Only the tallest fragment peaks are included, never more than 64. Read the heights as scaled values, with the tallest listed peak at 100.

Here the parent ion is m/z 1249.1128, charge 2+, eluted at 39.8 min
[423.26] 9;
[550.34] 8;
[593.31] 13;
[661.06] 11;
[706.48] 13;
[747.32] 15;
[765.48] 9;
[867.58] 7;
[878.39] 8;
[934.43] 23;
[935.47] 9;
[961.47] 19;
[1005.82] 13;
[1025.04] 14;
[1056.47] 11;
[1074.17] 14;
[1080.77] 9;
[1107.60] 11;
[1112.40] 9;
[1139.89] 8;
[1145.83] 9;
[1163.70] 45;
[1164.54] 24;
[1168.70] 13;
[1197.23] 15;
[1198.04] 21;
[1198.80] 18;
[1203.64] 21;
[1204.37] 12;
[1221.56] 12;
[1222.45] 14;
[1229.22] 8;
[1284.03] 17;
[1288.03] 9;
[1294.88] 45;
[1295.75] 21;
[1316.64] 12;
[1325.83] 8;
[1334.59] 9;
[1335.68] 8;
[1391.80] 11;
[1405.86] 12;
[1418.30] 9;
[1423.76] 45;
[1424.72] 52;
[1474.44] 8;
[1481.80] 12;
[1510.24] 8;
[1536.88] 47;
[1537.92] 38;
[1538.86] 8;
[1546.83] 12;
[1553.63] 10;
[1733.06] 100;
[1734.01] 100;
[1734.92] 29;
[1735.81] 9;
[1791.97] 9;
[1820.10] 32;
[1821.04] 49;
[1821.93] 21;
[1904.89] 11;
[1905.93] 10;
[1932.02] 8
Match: YGDDVQSPVIEMGTADIIVAFEK
Assignment confidence: 0.99
Mods: none; Elemental formula: C111H173N25O38S; Calculated monoisotopic mass: 2496.2094 Da; Mass error: +0.7 ppm; Intensity explained: 62%; Backbone bonds with an ion: 13 of 22; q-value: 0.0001; Neutral mass: 2496.211 Da
Fragment matches: y(3) at 423.26, b(5) at 550.34, y(5) at 593.31, y(6) at 706.48, b(7)-H2O at 747.32, b(7) at 765.48, y(8) at 934.43, y(8) M+1 at 935.47, b(9) at 961.47, y(9) at 1005.82, b(10)-H2O at 1056.47, y(11) at 1163.70, y(11) M+1 at 1164.54, b(11) at 1203.64, y(12) at 1294.88, y(12) M+1 at 1295.75, b(12)-H2O at 1316.64, b(12) at 1334.59, b(12) M+1 at 1335.68, b(13) at 1391.80, y(13)-H2O at 1405.86, y(13) at 1423.76, b(14)-H2O at 1474.44, y(14) at 1536.88, y(14) M+1 at 1537.92, b(15)-NH3 at 1546.83, y(16) at 1733.06, y(16) M+1 at 1734.01, b(17) at 1791.97, y(17) at 1820.10, b(18) at 1904.89, b(18) M+1 at 1905.93

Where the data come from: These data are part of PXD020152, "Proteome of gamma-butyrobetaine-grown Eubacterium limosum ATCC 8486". The sample under study is from Eubacterium limosum. The sample: strain: ATCC 8486; genome: CP019962.1; material: cells; treatment: gamma-butyrobetaine as growth substrate; dose: 50 mM; medium: defined anaerobic low salt medium. The proteins had been digested by trypsin. Mass spectrometer used: Orbitrap Fusion. Fragment tolerance: 0.5 m/z.